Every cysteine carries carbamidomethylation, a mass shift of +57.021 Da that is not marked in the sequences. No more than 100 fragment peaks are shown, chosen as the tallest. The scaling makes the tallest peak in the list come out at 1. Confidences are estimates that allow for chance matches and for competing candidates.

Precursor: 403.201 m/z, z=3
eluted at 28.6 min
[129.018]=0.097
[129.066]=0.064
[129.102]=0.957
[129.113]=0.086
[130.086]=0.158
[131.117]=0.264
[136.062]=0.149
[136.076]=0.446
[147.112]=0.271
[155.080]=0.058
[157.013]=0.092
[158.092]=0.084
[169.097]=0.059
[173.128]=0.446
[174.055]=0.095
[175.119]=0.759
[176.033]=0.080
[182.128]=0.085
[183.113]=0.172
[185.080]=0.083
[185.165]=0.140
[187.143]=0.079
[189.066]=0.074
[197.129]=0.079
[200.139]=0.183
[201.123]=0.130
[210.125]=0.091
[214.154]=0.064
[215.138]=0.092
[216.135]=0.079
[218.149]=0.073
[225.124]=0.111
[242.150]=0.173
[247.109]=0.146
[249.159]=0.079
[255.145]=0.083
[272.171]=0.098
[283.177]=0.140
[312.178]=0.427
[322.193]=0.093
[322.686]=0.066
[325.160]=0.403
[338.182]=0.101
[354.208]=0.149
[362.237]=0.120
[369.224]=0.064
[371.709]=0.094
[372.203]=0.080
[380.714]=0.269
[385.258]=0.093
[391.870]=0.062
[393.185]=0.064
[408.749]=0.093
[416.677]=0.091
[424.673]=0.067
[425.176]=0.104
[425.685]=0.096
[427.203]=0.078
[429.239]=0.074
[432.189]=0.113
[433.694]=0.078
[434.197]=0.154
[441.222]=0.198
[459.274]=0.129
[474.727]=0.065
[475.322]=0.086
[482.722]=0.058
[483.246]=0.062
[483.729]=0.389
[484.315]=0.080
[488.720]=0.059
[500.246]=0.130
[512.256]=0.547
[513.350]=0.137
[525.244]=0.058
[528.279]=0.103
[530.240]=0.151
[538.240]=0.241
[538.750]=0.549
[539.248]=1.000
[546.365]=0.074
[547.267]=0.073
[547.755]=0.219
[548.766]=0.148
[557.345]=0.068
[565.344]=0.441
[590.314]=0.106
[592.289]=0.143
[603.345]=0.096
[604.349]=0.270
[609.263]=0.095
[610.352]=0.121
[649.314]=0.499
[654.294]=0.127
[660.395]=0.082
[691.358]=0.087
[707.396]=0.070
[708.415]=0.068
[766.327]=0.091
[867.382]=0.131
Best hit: IQVW[+31.9898]HAEHR (confidence 0.90)
Modifications: dioxidation on W4
Elemental formula: C53H78N18O15
Residues whose order the peaks leave open: none
Matched peaks: {"imm(R)": 129.113, "y1-NH3": 158.092, "y1": 175.119, "a2": 214.154, "b2-NH3": 225.124, "b2": 242.150, "y2": 312.178, "y5²⁺": 325.160, "y6-NH3²⁺": 425.685, "y6²⁺": 434.197, "y3": 441.222, "y7-H2O²⁺": 474.727, "y7²⁺": 483.729, "y4": 512.256, "y8-H2O²⁺": 538.750, "y8-NH3²⁺": 539.248, "y8²⁺": 547.755, "y5": 649.314, "y6": 867.382}

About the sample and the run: The sample originates from Cricetulus griseus. Conditions of this sample: strain: CHO-K1 (monoclonal antibody producing); material: cells; medium: SFM-II; treatment: temperature shift to 31 °C. The sample was digested using trypsin. Fragmentation by HCD; spectra measured on Orbitrap Eclipse.